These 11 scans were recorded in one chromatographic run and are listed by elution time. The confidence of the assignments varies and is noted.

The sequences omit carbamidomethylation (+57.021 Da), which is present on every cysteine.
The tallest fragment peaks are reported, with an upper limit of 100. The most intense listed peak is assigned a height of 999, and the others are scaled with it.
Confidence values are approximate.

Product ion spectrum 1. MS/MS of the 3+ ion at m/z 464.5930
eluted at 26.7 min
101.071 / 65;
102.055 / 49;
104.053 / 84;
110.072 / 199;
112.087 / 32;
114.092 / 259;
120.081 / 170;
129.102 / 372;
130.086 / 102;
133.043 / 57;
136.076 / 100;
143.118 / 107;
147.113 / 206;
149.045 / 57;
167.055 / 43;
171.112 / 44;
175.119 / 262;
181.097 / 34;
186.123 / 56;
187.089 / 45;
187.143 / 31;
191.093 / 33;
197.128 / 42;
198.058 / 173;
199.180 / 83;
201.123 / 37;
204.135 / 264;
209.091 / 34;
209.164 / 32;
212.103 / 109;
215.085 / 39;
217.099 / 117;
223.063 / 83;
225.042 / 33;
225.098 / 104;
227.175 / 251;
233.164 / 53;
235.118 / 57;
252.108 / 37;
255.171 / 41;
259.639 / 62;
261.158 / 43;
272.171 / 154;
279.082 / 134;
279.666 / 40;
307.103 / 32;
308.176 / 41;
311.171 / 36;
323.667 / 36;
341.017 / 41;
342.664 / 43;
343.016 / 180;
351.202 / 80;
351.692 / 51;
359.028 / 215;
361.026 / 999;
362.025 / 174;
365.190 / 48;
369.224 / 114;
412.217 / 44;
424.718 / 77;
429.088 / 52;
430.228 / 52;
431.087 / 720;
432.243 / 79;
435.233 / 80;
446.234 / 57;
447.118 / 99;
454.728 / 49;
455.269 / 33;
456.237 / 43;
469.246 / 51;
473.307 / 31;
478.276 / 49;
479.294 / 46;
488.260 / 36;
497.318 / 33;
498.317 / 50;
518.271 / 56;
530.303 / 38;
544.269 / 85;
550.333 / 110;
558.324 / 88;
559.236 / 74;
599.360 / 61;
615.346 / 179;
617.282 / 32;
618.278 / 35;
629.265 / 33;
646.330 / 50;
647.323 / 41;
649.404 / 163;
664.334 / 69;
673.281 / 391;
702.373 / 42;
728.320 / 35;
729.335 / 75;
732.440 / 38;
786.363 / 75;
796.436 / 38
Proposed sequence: HSPLTQLGPAKDK (prob. 90%)
Precursor mass error: +0.2 ppm
Explained intensity: 17%
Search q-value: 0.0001
Stretches of unproven order: H1-S2, P3-L4, T5-L7, P9-D12
Peak assignments: 101.071 = imm(Q), 110.072 = imm(H), 129.102 = y1-H2O, 130.086 = y1-NH3, 147.113 = y1, 225.098 = b2, 259.639 = b5-H2O++, 279.666 = y5++, 308.176 = y6++, 323.667 = b6-H2O++, 435.233 = b4, 518.271 = b5-H2O, 558.324 = y5, 615.346 = y6, 646.330 = b6-H2O

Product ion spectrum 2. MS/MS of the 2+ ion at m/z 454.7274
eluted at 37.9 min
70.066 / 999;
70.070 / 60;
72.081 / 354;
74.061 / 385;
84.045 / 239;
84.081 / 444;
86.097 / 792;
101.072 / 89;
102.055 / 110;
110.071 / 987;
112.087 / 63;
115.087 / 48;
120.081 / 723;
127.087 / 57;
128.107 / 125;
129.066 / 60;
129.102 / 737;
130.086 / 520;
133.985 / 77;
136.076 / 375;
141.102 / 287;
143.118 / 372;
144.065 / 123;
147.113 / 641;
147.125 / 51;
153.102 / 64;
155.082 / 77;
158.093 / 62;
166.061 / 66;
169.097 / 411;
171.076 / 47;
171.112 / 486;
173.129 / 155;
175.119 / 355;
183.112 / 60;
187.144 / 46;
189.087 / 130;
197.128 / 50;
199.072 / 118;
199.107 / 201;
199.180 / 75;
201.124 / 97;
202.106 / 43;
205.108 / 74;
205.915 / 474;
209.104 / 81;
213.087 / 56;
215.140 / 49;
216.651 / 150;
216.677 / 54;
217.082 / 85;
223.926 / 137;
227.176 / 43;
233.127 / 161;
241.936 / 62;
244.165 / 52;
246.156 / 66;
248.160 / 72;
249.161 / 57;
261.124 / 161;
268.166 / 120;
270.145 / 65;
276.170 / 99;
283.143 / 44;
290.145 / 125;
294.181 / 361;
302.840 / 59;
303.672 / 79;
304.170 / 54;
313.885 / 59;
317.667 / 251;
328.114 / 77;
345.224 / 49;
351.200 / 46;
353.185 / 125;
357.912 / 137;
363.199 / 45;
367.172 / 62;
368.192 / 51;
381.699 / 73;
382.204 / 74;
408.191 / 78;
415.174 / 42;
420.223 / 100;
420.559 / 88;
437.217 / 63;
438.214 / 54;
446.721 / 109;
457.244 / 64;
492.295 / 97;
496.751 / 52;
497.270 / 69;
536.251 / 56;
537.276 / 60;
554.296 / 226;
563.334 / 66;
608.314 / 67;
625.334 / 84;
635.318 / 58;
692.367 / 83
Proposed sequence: DTEAFVAR (prob. 90%)
Precursor mass error: +0.3 ppm
Explained intensity: 18%
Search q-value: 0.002
Stretches of unproven order: D1-T2
Peak assignments: 72.081 = imm(V), 74.061 = imm(T), 84.045 = imm(E-H2O), 102.055 = imm(E), 112.087 = imm(R-NH3), 120.081 = imm(F), 158.093 = y1-NH3, 175.119 = y1, 189.087 = a2, 199.072 = b2-H2O, 217.082 = b2, 246.156 = y2, 328.114 = b3-H2O, 345.224 = y3, 492.295 = y4, 563.334 = y5, 692.367 = y6

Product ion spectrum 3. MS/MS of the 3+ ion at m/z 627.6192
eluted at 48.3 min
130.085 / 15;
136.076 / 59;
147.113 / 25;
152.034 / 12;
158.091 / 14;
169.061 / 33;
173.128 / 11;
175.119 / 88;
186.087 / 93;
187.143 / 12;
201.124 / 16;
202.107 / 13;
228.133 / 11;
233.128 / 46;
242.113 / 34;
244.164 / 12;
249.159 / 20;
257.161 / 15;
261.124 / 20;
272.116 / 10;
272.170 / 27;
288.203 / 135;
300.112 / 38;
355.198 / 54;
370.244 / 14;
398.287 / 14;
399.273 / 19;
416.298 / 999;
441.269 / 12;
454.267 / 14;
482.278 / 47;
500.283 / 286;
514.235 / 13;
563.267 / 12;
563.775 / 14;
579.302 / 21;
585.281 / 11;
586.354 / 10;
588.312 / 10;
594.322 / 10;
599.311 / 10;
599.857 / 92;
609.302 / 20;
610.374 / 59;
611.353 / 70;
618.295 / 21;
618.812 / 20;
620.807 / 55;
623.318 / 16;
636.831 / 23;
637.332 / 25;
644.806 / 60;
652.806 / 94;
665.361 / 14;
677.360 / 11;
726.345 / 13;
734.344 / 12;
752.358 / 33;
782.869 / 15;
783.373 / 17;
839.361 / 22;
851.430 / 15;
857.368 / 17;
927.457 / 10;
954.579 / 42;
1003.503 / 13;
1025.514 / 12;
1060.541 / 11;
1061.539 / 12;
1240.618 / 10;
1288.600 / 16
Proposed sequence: GQMPYPGM(ox)SNHETFLR (prob. 75%) / GQM(ox)PYPGMSNHETFLR (prob. 20%)
Peak assignments for the leading candidate: 136.076 = imm(Y), 158.091 = a2, 169.061 = b2-NH3, 175.119 = y1, 186.087 = b2, 288.203 = y2, 620.807 = y11-CH4SO++, 652.806 = y11++, 665.361 = y5, 734.344 = y12++, 782.869 = y13++, 783.373 = y13++ 13C, 1003.503 = y8

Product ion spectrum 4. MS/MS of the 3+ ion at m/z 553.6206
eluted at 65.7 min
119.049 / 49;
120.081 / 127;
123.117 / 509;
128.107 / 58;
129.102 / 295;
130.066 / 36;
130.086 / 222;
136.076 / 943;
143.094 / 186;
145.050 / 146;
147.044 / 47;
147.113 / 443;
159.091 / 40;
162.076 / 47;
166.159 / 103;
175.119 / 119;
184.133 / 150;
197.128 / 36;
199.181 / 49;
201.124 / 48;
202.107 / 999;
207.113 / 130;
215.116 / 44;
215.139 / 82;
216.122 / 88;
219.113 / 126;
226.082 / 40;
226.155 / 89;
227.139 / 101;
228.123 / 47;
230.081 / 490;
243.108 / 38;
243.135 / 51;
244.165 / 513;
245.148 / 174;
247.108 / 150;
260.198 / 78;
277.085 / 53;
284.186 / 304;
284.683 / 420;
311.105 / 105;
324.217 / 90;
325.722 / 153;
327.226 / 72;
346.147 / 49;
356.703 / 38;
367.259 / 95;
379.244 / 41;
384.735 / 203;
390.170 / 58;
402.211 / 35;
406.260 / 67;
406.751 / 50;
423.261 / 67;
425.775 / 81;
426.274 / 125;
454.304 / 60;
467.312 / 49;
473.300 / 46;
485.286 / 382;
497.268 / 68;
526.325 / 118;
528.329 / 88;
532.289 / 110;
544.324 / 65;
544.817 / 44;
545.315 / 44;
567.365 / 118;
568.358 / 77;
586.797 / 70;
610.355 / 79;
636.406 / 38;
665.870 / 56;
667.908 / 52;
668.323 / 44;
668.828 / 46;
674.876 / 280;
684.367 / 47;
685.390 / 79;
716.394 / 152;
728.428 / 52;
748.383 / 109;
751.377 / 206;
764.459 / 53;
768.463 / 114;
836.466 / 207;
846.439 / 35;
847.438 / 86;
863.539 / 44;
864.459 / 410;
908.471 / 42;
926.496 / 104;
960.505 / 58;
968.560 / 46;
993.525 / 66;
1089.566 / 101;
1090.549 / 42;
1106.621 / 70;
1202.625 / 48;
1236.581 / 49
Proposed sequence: YM(ox)ELLALRDDYIK (prob. 99%)
Precursor mass error: +0.9 ppm
Explained intensity: 27%
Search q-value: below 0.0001
Stretches of unproven order: A6-D10
Peak assignments: 129.102 = y1-H2O, 130.086 = y1-NH3, 136.076 = imm(Y), 147.113 = y1, 247.108 = b2-CH4SO, 260.198 = y2, 311.105 = b2, 390.170 = int(M(ox)EL), 423.261 = y3, 497.268 = y8++, 532.289 = precursor-CH4SO+++, 544.817 = y9-H2O++, 545.315 = y9-H2O++ 13C, 610.355 = y10++, 665.870 = y11-H2O++, 674.876 = y11++, 716.394 = y12-CH4SO++, 748.383 = y12++, 993.525 = y8, 1106.621 = y9, 1236.581 = b10

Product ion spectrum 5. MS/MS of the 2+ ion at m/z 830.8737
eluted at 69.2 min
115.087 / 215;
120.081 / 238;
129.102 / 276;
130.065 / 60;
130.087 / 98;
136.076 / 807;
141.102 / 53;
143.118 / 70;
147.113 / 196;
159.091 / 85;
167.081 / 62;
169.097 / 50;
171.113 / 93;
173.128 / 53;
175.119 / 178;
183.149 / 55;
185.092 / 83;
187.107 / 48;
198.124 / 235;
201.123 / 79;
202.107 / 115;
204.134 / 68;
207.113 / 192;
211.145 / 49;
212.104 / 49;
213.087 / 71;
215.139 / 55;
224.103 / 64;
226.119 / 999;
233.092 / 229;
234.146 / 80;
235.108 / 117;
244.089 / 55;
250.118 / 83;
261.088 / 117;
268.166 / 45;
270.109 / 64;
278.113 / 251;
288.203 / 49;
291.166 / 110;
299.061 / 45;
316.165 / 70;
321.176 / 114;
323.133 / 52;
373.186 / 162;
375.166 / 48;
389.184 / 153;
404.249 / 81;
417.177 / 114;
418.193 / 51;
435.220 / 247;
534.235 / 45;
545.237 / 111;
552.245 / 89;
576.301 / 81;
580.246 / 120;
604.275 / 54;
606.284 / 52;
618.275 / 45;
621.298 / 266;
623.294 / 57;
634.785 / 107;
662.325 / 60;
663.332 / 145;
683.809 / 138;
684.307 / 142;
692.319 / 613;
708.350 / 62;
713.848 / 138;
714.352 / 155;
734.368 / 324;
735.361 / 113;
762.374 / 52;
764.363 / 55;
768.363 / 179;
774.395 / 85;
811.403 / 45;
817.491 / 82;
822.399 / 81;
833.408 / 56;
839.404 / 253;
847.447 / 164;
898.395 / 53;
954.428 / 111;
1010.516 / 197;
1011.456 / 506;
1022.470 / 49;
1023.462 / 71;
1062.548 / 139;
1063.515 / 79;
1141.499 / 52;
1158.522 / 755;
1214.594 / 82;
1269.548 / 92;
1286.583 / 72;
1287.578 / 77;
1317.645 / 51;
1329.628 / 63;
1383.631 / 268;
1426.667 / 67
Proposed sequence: YNPQFGDAFWNSSK (prob. 99%)
Precursor mass error: +0.6 ppm
Explained intensity: 58%
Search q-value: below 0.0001
Stretches of unproven order: Y1-N2
Peak assignments: 120.081 = imm(F), 129.102 = y1-H2O, 130.087 = y1-NH3, 136.076 = imm(Y), 147.113 = y1, 159.091 = imm(W), 198.124 = int(PQ-CO), 212.104 = int(NP), 226.119 = int(PQ), 234.146 = y2, 250.118 = a2, 261.088 = b2-NH3, 278.113 = b2, 321.176 = y3, 373.186 = int(PQF), 375.166 = b3, 418.193 = y4-NH3, 435.220 = y4, 545.237 = int(PQFGD), 604.275 = y5-NH3, 621.298 = y5, 634.785 = y11-H2O++, 683.809 = y12-NH3++, 684.307 = y12-NH3++ 13C, 692.319 = y12++, 768.363 = y6, 839.404 = y7, 954.428 = y8, 1011.456 = y9, 1141.499 = y10-NH3, 1158.522 = y10, 1269.548 = y11-NH3, 1286.583 = y11, 1287.578 = y11 13C, 1383.631 = y12

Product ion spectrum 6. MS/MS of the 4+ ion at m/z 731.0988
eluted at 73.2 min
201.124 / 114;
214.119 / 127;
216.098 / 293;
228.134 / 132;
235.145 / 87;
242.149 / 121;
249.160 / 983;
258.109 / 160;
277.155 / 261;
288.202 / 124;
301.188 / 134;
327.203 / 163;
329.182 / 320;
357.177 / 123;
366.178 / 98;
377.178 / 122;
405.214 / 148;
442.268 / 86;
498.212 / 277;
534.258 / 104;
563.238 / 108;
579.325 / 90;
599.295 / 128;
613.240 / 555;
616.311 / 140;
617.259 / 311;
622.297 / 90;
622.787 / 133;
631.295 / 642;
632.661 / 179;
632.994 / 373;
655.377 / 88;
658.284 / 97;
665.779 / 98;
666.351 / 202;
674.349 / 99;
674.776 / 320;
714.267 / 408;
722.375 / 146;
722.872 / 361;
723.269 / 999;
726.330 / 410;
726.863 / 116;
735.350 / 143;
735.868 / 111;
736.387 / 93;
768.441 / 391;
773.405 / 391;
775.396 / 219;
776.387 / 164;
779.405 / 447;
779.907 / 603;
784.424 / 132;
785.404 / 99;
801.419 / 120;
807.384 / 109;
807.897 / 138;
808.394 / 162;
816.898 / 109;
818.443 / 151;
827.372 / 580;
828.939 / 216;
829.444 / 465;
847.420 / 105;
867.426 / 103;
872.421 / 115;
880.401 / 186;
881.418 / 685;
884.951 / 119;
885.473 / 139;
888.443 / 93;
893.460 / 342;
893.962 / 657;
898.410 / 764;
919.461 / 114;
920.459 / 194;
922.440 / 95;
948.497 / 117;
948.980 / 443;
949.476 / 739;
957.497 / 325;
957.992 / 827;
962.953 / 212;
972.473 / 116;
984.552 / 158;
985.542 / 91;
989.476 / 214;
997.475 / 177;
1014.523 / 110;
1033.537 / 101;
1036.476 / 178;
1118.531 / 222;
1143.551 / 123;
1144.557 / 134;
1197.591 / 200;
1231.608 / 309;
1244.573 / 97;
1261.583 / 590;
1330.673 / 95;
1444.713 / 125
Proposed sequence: LDHYEKPELSLGSYEYVATLDYCR (prob. 90%)
Precursor mass error: +2.5 ppm
Explained intensity: 19%
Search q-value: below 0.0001
Stretches of unproven order: L1-H3, Y4-E5, K6-Y14, Y22-R24
Peak assignments: 201.124 = a2, 366.178 = b3, 498.212 = y3, 613.240 = y4, 658.284 = b5, 726.330 = y5, 807.897 = b14-H2O++, 808.394 = b14-NH3++, 816.898 = b14++, 827.372 = y6, 872.421 = b15-H2O++, 880.401 = y7-H2O, 881.418 = b15++, 898.410 = y7, 962.953 = b16++, 997.475 = y8
Likely also present: YLQEVINVLETDGHFREK [z=3] - 277.155 = b2, 405.214 = b3, 534.258 = b4, 579.325 = y4, 773.405 = y6, 989.476 = y8, 1231.608 = y10, 1330.673 = y11, 1444.713 = y12

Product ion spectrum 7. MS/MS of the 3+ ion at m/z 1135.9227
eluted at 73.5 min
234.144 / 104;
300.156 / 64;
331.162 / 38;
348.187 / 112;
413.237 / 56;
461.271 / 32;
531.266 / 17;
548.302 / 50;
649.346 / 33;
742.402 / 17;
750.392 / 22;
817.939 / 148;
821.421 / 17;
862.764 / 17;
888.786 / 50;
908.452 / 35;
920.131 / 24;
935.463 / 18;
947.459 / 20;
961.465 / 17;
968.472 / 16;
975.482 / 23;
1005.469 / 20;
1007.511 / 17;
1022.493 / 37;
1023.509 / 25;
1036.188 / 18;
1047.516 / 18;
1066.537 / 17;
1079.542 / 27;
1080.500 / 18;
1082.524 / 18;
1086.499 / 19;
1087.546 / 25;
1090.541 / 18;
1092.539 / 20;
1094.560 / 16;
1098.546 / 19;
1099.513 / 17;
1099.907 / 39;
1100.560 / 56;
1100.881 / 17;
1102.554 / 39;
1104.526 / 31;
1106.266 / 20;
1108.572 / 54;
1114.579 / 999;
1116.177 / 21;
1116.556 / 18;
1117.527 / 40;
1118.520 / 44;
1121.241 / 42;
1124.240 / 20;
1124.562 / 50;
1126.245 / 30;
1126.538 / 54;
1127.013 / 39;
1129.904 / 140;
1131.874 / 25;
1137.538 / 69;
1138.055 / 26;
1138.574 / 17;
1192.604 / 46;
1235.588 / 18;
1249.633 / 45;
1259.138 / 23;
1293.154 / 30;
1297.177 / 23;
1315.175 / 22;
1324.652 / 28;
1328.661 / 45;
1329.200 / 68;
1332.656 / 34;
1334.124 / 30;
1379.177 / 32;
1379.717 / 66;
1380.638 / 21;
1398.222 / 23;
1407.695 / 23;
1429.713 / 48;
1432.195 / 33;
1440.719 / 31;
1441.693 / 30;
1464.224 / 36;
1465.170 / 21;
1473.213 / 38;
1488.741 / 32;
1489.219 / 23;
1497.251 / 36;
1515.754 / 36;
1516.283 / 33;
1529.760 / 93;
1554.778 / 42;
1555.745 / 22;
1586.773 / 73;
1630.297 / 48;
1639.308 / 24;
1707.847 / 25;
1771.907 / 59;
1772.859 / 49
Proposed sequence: GLEILTDM(ox)SRPVQLSDRETLLNSATTSLNSK (prob. 99%)
Precursor mass error: +0.2 ppm
Explained intensity: 60%
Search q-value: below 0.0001
Stretches of unproven order: G1-E3, T6-D7, S9-V12, Q13-D16, R17-T19
Peak assignments: 234.144 = y2, 300.156 = b3, 331.162 = y3-NH3, 348.187 = y3, 413.237 = b4, 461.271 = y4, 531.266 = y5-NH3, 548.302 = y5, 649.346 = y6, 742.402 = b7, 750.392 = y7, 817.939 = y15++, 821.421 = y8, 908.452 = y9, 1005.469 = y10-NH3, 1022.493 = y10, 1079.542 = b19++, 1114.579 = precursor-CH4SO+++, 1129.904 = precursor-H2O+++, 1192.604 = b21++, 1249.633 = b22++, 1259.138 = y23++, 1293.154 = b23++, 1328.661 = b12, 1332.656 = y24++, 1379.177 = b25++, 1429.713 = b26++, 1432.195 = y26-NH3++, 1440.719 = y26++, 1464.224 = b27-H2O++, 1473.213 = b27++, 1488.741 = y27-NH3++, 1497.251 = y27++, 1529.760 = b28++, 1586.773 = b29++, 1630.297 = b30++, 1771.907 = b16

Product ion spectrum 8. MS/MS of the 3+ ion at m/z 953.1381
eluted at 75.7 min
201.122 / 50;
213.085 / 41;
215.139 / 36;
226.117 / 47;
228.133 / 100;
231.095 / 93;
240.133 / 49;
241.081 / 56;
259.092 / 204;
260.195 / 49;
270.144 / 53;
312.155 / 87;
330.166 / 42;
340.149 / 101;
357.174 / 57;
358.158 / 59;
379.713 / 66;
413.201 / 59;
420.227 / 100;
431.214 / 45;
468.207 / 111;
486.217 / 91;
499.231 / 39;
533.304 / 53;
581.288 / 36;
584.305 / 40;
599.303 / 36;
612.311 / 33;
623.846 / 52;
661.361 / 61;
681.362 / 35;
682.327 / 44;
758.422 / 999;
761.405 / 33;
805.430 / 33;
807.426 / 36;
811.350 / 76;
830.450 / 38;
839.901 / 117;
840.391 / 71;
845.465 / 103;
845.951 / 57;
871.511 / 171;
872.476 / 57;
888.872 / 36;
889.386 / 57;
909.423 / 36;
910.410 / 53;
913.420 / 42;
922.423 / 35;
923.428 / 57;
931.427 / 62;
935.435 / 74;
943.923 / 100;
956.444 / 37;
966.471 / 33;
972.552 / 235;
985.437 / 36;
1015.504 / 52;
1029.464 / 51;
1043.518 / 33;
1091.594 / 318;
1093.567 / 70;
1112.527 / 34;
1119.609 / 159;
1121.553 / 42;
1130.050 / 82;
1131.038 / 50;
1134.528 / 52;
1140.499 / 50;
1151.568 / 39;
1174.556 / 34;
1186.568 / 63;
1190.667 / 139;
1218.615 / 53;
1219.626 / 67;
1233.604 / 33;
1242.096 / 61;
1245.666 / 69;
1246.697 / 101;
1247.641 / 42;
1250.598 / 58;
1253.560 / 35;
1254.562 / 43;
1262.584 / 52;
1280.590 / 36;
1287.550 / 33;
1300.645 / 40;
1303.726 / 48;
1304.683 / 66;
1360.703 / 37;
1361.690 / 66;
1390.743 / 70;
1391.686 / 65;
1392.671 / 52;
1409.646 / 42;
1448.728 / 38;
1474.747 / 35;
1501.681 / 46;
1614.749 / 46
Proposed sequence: EEVQITEVHSQEGSGQFTLPGALCLK (prob. 99%)
Precursor mass error: -1.4 ppm
Explained intensity: 50%
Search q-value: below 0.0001
Stretches of unproven order: T6-Q11, G13-S14, G15-Q16, G21-A22, L25-K26
Peak assignments: 215.139 = int(IT), 226.117 = int(PGA), 228.133 = int(VQ), 231.095 = a2, 241.081 = b2-H2O, 259.092 = b2, 260.195 = y2, 330.166 = a3, 340.149 = b3-H2O, 357.174 = int(EVQ), 358.158 = b3, 379.713 = y7++, 420.227 = y3, 468.207 = b4-H2O, 486.217 = b4, 499.231 = int(PGALC), 533.304 = y4, 581.288 = b5-H2O, 599.303 = b5, 612.311 = int(PGALCL), 661.361 = y6, 682.327 = b6-H2O, 758.422 = y7, 871.511 = y8, 972.552 = y9, 985.437 = b18-NH3++, 1119.609 = y10, 1121.553 = y21-NH3++, 1130.050 = y21++, 1134.528 = b10-H2O, 1242.096 = y23-NH3++, 1250.598 = y23++, 1262.584 = b11-H2O, 1280.590 = b11, 1304.683 = y12, 1409.646 = b12, 1448.728 = y14

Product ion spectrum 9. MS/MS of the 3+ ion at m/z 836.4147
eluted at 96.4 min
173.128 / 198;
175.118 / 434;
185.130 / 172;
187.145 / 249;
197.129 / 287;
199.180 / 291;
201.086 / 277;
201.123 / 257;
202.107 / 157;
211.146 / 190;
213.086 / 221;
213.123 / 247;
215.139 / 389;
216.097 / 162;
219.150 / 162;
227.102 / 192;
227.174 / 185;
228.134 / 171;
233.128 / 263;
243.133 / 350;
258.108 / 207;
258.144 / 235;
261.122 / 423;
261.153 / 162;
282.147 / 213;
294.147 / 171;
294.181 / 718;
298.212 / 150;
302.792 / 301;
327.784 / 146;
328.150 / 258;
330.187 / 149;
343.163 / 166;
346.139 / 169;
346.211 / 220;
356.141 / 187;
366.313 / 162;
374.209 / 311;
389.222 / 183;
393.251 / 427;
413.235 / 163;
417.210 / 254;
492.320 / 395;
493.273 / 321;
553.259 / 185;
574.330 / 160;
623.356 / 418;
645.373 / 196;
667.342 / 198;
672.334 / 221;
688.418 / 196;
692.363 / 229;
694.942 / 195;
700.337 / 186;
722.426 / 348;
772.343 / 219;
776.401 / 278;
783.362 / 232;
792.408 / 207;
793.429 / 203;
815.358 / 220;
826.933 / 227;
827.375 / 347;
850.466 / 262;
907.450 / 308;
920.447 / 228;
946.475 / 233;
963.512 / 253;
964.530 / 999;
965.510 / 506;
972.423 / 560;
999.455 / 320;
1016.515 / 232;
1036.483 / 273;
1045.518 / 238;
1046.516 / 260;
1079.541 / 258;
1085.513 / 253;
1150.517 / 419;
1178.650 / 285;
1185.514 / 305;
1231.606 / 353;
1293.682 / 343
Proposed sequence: SSKNPEEAELEDTLNQVMVVFK (prob. 99%)
Precursor mass error: -1.5 ppm
Explained intensity: 28%
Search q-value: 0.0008
Stretches of unproven order: S1-N4, P5-E7, A8-E9, T13-L14, N15-Q16, F21-K22
Peak assignments: 197.129 = y3++, 294.181 = y2, 330.187 = int(VMV), 346.211 = int(VVF), 393.251 = y3, 417.210 = b4, 492.320 = y4, 623.356 = y5, 722.426 = y6, 772.343 = b7, 964.530 = y8, 972.423 = b9, 999.455 = b18-H2O++, 1085.513 = b10, 1178.650 = y10, 1293.682 = y11

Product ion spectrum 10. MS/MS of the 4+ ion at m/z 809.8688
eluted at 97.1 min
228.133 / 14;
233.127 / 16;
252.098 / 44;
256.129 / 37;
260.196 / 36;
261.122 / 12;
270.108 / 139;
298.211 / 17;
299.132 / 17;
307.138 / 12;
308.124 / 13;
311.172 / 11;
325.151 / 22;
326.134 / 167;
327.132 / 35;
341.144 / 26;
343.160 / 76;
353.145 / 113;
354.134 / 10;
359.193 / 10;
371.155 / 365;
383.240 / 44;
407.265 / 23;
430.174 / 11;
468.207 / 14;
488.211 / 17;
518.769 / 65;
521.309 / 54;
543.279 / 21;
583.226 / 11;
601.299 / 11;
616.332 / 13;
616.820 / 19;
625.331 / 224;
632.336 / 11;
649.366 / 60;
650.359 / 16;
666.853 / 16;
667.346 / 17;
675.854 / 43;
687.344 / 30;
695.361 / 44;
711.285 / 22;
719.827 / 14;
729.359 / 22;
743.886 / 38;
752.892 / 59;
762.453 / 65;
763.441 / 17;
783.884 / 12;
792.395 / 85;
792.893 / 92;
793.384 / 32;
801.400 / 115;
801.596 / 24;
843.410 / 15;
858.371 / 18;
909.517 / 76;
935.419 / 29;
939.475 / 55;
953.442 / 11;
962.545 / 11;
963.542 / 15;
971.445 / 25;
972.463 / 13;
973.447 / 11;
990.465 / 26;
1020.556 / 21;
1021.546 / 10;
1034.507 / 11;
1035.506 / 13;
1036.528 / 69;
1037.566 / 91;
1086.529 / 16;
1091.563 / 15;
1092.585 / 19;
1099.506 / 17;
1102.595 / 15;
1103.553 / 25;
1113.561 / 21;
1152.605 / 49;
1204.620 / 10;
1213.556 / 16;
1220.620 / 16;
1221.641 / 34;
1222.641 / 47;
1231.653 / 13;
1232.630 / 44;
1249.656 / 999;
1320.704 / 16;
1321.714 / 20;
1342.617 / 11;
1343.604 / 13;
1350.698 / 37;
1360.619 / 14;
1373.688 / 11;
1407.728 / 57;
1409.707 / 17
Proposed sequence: NPVNYFAEVEQM(ox)AFDPSNMPPGIEPSPDK (prob. 55%) / NPVNYFAEVEQMAFDPSNM(ox)PPGIEPSPDK (prob. 35%)
Peak assignments for the leading candidate: 311.172 = b3, 359.193 = y3, 518.769 = y10++, 543.279 = y5, 935.419 = b8, 939.475 = y9, 973.447 = y18++, 1034.507 = b9, 1035.506 = b9 13C, 1036.528 = y10
Likely also present: DPGTPDQFLQNFLK [z=2] - 260.196 = y2, 270.108 = b3, 371.155 = b4, 407.265 = y3, 468.207 = b5, 521.309 = y4, 649.366 = y5, 762.453 = y6, 909.517 = y7, 971.445 = b9, 1099.506 = b10, 1152.605 = y9, 1213.556 = b11, 1249.656 = y10, 1350.698 = y11, 1360.619 = b12, 1407.728 = y12

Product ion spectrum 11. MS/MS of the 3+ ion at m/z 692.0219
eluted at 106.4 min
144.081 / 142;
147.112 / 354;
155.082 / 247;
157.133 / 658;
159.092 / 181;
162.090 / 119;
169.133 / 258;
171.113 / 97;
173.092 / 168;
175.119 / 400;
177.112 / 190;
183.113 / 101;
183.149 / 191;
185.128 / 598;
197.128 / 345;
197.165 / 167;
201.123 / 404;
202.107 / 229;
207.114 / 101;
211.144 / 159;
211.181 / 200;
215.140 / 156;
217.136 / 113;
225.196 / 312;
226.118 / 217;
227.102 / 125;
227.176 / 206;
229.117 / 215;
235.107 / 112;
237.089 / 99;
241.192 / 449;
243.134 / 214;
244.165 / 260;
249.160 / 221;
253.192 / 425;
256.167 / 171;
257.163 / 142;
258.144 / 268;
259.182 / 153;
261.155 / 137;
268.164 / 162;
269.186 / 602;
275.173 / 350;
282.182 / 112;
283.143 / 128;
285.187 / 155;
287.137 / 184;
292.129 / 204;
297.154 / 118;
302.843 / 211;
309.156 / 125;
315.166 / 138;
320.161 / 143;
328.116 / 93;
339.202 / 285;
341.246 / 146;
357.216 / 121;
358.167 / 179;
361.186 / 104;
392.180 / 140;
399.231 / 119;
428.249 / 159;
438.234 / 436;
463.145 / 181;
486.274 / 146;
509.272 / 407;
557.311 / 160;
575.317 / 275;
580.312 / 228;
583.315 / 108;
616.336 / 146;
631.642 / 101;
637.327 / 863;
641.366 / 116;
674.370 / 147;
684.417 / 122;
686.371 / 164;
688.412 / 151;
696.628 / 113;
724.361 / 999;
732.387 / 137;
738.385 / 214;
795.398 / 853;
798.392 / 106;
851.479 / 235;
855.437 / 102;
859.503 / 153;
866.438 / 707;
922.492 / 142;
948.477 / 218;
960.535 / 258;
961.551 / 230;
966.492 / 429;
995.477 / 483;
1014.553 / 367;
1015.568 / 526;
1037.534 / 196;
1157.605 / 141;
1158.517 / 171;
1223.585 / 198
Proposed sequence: KEVAFHCLEGYVLQGAPR (prob. 90%)
Precursor mass error: -1.3 ppm
Explained intensity: 12%
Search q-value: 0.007
Stretches of unproven order: K1-E2, H6-E9, G10-V12, L13-G15, A16-P17
Peak assignments: 175.119 = y1, 258.144 = b2, 339.202 = b3-H2O, 357.216 = b3, 428.249 = b4, 557.311 = b5-H2O, 575.317 = b5, 641.366 = y6, 866.438 = b15++, 960.535 = y9, 1037.534 = precursor++

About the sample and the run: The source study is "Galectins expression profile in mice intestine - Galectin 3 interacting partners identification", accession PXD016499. Material from Mus musculus was analysed. The peptides result from digestion with trypsin. Ion dissociation was performed by HCD.